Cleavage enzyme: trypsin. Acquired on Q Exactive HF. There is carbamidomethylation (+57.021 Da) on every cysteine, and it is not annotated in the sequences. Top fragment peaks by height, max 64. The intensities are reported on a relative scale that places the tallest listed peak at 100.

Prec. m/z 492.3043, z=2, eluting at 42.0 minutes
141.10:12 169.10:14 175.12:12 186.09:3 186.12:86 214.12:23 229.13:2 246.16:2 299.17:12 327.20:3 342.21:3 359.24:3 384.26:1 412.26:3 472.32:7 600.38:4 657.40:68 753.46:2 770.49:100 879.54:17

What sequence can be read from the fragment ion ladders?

The precursor, m/z 492.3043 with charge state 2+, has neutral mass 982.594 Da.

y ladder as read from the C-terminus, with water plus a proton (19.018) as the base:
y1 175.12: +156.10 = R
y2 246.16: +71.04 = A
y3 359.24: +113.08 = L/I
y4 472.32: +113.08 = L/I
y5 600.38: +128.06 = Q
y6 657.40: +57.02 = G
y7 770.49: +113.09 = L/I
From the final y ion to the whole peptide (MH+): 213.11 = a gap that may be G + R, or N + V (this step gives no order)

b ladder (N-terminus first), start = proton (1.007):
b2 214.12: +213.11 = a gap that may be G + R, or N + V (this step gives no order)
b3 327.20: +113.08 = L/I

Combined: {213.11}LGQLLAR. These steps give only the mass of each gap. L stands for leucine or isoleucine, which have the same mass.

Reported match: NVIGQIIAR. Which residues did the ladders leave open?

NV weighs 213.111, for the gap of 213.11.
Peptide mass: 982.592 Da (calculated).

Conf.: almost certain, 99%
Identified fragments:
y7 770.49
a2 186.12
y6 657.40
b2 214.12
y1 175.12
internal IGQ 299.17
y4 472.32
y5 600.38
y3 359.24
internal IGQI 412.26
b3 327.20
internal GQ 186.09
y3-NH3 342.21
y7-NH3 753.46
y2-NH3 229.13
y2 246.16